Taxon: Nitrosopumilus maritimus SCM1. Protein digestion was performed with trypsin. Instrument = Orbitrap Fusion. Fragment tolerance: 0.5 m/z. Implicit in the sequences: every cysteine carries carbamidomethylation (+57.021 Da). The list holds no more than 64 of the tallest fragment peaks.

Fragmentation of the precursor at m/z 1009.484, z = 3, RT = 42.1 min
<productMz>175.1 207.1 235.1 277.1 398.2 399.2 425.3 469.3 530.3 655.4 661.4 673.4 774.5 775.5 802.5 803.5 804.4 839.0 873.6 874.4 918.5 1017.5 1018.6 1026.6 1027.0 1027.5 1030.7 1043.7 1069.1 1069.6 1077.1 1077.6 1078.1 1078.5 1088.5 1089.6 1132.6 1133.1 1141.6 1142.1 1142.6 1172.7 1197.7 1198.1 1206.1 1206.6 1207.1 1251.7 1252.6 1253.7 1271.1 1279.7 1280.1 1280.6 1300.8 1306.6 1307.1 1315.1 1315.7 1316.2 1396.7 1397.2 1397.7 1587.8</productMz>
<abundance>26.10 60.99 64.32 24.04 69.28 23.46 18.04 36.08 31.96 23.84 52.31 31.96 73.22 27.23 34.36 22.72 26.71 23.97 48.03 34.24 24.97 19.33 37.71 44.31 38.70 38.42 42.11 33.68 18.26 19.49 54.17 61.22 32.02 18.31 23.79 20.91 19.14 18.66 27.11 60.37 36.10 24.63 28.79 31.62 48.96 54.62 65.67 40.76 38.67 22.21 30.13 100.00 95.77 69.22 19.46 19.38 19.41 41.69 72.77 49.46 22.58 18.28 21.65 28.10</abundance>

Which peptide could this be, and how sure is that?
* AYYAFEETGNQLSHDQEGLVLMNQIR: 99%

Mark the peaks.
y1 175.1, a2 207.1, b2 235.1, b3 398.2, b3 isotope 399.2, b4 469.3, y4 530.3, y5 661.4, y6 774.5, y6 isotope 775.5, y21 3+ 804.4, y7 873.6, y18-H2O 2+ 1017.5, y18 2+ 1026.6, y9 1043.7, y19 2+ 1077.1, y20-H2O 2+ 1132.6, y20 2+ 1141.6, y10 1172.7, y21 2+ 1206.1, y22 2+ 1279.7, y11 1300.8, y23 2+ 1315.1, y24 2+ 1396.7

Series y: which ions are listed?
y1, y4, y5, y6, y7, y9, y10, y11, y18, y19, y20, y21, y22, y23 and y24.